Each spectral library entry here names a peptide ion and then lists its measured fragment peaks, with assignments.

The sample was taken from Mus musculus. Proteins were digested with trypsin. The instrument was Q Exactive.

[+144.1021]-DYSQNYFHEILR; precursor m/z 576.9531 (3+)
175.119 <100> y1
136.076 <79> Imm-Y
291.215 <71>
303.134 <63>
667.388 <57> y5
120.081 <53> Imm-F
374.207 <51>
275.139 <50>
752.334 <47> b5
110.071 <34> Imm-H
530.330 <33> y4
814.458 <29> y6
159.092 <27>
145.108 <26> cleaved tag
402.202 <25>
260.136 <23> b1
355.070 <22>
638.288 <21> b4
362.251 <20>
334.198 <20> y5++
401.287 <19> y3
390.283 <18>
158.092 <18> y1-NH3
1009.465 <17>
404.298 <14>
665.410 <13>
915.398 <13> b6
419.273 <13>
527.258 <13> int(FHEI)
510.231 <12> b3
492.222 <12> b3-H2O
423.199 <10> b2
518.344 <10>
1007.609 <10>
267.108 <9> int(HE)
405.259 <9>
347.168 <9>
807.415 <9>
977.522 <9> y7
559.343 <8>
544.332 <8>
620.276 <8> b4-H2O
600.346 <8>
221.084 <8>
894.502 <8>
446.210 <7>
258.193 <7>
285.134 <7> int(FH)
188.151 <7>
371.133 <7>
348.237 <7>
922.440 <7>
662.404 <7>
331.189 <6>
634.354 <6>
271.176 <6> y2-NH3
288.203 <6> y2
724.337 <6> a5
285.009 <6>
632.429 <6>
735.304 <6> b5-NH3
1091.560 <6> y8
464.229 <6>
232.141 <5> a1
251.102 <5> int(YS)
228.183 <5>
389.145 <5>
429.228 <5>
420.257 <5>
534.296 <5>
230.199 <5>
561.860 <5>
657.346 <5>
512.322 <5> y4-H2O
667.321 <5>
676.379 <5>
664.787 <5> b9++
887.400 <5> a6
380.192 <5> int(HEI)
747.424 <5>
407.205 <5>
520.287 <5>
281.050 <5>
558.268 <5>
1008.499 <5>
101.071 <5> Imm-Q
226.083 <5>
246.156 <5>
824.442 <5>
619.362 <5>
492.290 <5>
553.349 <5>
708.345 <5>
201.123 <5>
892.579 <4>
532.358 <4>
475.335 <4>
644.300 <4>
243.109 <4> int(QN)
362.181 <4> int(HEI-H2O)
Confidence: very strong

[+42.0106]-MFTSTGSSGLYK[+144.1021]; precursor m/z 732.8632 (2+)
120.081 <100> Imm-F
291.215 <74> y1
454.278 <52> y2
110.071 <29>
855.469 <28> y7
145.108 <25> cleaved tag
321.126 <25> b2
175.119 <22>
711.415 <21> y5
624.383 <20> y4
231.113 <18> int(FT-H2O)
956.516 <16> y8
404.299 <16>
1043.549 <15> y9
221.128 <14> int(FT-CO)
798.448 <13> y6
136.076 <13> Imm-Y
404.163 <12> b3-H2O
171.076 <11> int(TS-H2O)
567.363 <10> y3
422.174 <10> b3
444.273 <9>
258.192 <9>
491.195 <9> b4-H2O
943.443 <9>
473.185 <8>
488.754 <8>
1007.526 <7>
249.123 <7> int(FT)
259.151 <7>
1320.709 <7>
228.182 <6>
300.134 <6>
557.356 <6>
183.149 <6>
159.091 <6>
1144.599 <6> y10
211.144 <5>
318.144 <5>
388.268 <5>
658.348 <5>
174.058 <5> b1
515.331 <5>
418.204 <4>
101.071 <4>
1319.700 <4>
329.189 <4>
176.107 <4>
628.392 <4>
392.198 <4>
239.113 <4>
771.433 <4>
849.461 <4>
230.198 <4>
837.455 <4> y7-H2O
591.324 <4>
657.348 <4>
405.258 <4>
918.503 <3>
146.063 <3> a1
490.279 <3>
246.193 <3>
563.294 <3>
228.097 <3>
376.168 <3>
770.432 <3>
938.506 <3> y8-H2O
158.092 <3>
815.380 <3>
210.087 <3>
529.359 <3>
173.136 <3>
983.534 <3>
189.087 <3> int(TS)
217.081 <3>
478.243 <3>
521.248 <3>
163.118 <3>
263.138 <3>
274.118 <3>
401.203 <3>
749.437 <3>
215.139 <3>
315.130 <3>
244.177 <3>
848.460 <3>
715.456 <3>
201.132 <3>
145.114 <3>
348.236 <2>
290.150 <2>
510.281 <2>
143.118 <2>
719.388 <2>
226.119 <2>
297.120 <2>
457.747 <2>
272.175 <2>
216.098 <2>
221.103 <2>
Confidence: very strong

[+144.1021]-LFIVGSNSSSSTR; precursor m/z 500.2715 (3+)
518.346 <100> b3
405.261 <84> b2
450.230 <58> y4
120.081 <54> Imm-F
537.263 <53> y5
624.296 <42> y6
291.215 <42>
175.119 <42> y1
490.351 <34> a3
362.252 <33>
145.109 <33> cleaved tag
258.193 <30> b1
584.321 <26>
363.199 <24> y3
136.076 <22>
617.415 <19> b4
392.263 <18>
556.325 <17>
865.366 <16> y9-NH3
421.256 <14>
674.437 <14> b5
738.338 <14> y7
158.092 <14> y1-NH3
580.795 <14>
110.071 <14>
539.330 <14>
159.092 <12>
473.284 <12>
857.435 <12>
276.167 <12> y2
230.198 <11> a1
491.295 <10>
429.235 <10>
259.140 <10> y2-NH3
882.391 <10> y9
688.325 <9>
202.082 <9> int(SN)
274.187 <8>
129.066 <8>
519.253 <8> y5-H2O
743.455 <8> b6-H2O
341.692 <7>
606.284 <7> y6-H2O
157.061 <7> int(SS-H2O)
244.177 <7>
721.309 <7> y7-NH3
682.378 <6>
847.355 <6>
516.344 <6>
864.381 <6> y9-H2O
184.072 <5> int(SN-H2O)
640.379 <5>
102.055 <5>
254.077 <5>
624.814 <5>
588.272 <5>
390.283 <5>
634.281 <5>
731.388 <5>
346.172 <5> y3-NH3
786.399 <5>
163.118 <5>
201.123 <5>
196.072 <5>
757.457 <5>
173.129 <5>
377.266 <5> a2
147.076 <5> int(SS-CO)
402.246 <5>
808.347 <5> y8-NH3
432.221 <4> y4-H2O
691.353 <4>
244.092 <4>
615.306 <4>
175.071 <4> int(SS)
433.205 <4> y4-NH3
145.061 <4> int(GS)
543.324 <4>
856.522 <4>
643.352 <4>
471.209 <4>
917.414 <4>
281.675 <4>
338.156 <4>
703.394 <4>
720.326 <4> y7-H2O
171.076 <4>
241.093 <4>
228.183 <4>
592.341 <4>
144.106 <4>
226.119 <4>
610.311 <4>
250.641 <4>
232.141 <4>
292.179 <4>
294.640 <4>
800.416 <4>
387.210 <4>
1016.477 <4>
Confidence: very strong